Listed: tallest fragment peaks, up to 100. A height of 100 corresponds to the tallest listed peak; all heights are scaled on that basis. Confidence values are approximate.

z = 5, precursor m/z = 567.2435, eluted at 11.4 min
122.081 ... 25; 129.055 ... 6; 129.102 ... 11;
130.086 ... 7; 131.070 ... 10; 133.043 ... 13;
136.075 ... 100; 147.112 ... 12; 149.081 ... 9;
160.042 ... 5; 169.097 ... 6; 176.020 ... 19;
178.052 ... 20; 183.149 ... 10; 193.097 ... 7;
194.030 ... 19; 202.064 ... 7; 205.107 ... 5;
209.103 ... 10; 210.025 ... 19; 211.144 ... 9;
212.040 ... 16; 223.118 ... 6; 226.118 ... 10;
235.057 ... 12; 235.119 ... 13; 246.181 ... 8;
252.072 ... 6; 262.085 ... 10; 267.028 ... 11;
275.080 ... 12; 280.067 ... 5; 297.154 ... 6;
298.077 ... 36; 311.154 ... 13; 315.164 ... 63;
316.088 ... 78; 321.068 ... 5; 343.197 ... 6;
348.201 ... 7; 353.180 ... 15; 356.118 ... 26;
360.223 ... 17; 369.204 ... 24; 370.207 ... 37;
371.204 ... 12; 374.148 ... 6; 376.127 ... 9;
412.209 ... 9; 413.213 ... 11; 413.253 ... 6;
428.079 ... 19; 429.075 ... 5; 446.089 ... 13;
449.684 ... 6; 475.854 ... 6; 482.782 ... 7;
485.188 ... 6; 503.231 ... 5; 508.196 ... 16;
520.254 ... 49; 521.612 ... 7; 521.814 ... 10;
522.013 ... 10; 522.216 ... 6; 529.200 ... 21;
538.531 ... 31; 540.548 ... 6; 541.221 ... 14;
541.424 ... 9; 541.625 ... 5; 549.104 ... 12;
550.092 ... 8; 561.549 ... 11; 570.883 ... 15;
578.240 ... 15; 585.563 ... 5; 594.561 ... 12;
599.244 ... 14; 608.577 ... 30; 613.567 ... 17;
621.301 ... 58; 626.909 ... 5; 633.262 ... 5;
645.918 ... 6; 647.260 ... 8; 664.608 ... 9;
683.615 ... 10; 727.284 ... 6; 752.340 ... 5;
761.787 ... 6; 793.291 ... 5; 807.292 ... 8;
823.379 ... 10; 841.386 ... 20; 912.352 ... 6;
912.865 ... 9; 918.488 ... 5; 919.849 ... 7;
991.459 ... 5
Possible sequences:
1. LPHAVC(+57.02)C(+57.02)EDRQHC(+57.02)C(+57.02)PAGYTC(+57.02)NVK (prob. 0.99)
PTMs: carbamidomethylation on C6, carbamidomethylation on C7, carbamidomethylation on C13, carbamidomethylation on C14 and carbamidomethylation on C20
Chemical formula: C114H178N38O37S5
Calculated mass: 2831.1819 Da
Share of listed intensity explained: 31%
Backbone bonds with an ion: 10 of 22
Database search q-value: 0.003
Species: Mus musculus
Neutral mass: 2831.181 Da
Peptide ends: one end was not made by the enzyme
Assignments: 136.08 [immonium Y]; 621.30 [y(5)+]; 520.25 [y(4)+]; 608.58 [b(14)+++]; 841.39 [y(7)+]; 360.22 [y(3)+]; 133.04 [immonium C(cam)]; 311.15 [y(5)++]; 147.11 [y(1)+]; 129.10 [y(1)-H2O+]; 823.38 [y(7)-H2O+]; 683.62 [b(17)+++]; 183.15 [a(2)+]; 226.12 [int. PAG]; 211.14 [b(2)+]; 376.13 [int. TC(+57.02)N]; 664.61 [b(16)+++]; 246.18 [y(2)+]; 130.09 [y(1)-NH3+]; 348.20 [b(3)+]; 374.15 [int. C(+57.02)NV]; 343.20 [y(3)-NH3+]; 991.46 [y(9)-H2O+]; 503.23 [y(4)-NH3+]

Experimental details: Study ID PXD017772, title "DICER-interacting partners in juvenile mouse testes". This one is from Mus musculus. Experimental condition: material: testis lysate; time: 17-18 days postpartum; treatment: control immunoprecipitation (rabbit IgG); extract: immunoprecipitate, on-bead trypsin digest. Proteolytic enzyme: trypsin. Precursors were fragmented using HCD; instrument: Q Exactive HF-X.